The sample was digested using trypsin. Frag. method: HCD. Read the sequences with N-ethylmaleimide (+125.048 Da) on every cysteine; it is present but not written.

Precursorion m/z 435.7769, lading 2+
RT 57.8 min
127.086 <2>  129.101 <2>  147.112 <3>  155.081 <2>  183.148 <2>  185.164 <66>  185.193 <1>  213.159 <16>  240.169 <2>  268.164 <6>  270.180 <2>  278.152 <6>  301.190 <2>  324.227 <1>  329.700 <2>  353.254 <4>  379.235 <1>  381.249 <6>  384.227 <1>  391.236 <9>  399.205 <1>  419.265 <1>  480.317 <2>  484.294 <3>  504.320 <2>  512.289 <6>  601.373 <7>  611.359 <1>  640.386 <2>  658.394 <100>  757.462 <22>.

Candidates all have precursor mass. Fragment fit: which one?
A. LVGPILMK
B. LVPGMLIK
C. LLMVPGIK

Option: A; peptide: LVGPILMK. Ion matches (b and y): 13 for A, 8 for B and 4 for C.

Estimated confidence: 99%
Fragment matches:
ion	m/z
int(GP-CO)	127.086
y1-H2O	129.101
y1	147.112
int(GP)	155.081
a2	185.164
b2	213.159
int(GPI)	268.164
b3	270.180
y2	278.152
y5++	301.190
int(PIL)	324.227
y6++	329.700
y7++	379.235
int(GPIL)	381.249
y3	391.236
b5	480.317
y4	504.320
y5	601.373
y6	658.394
y7	757.462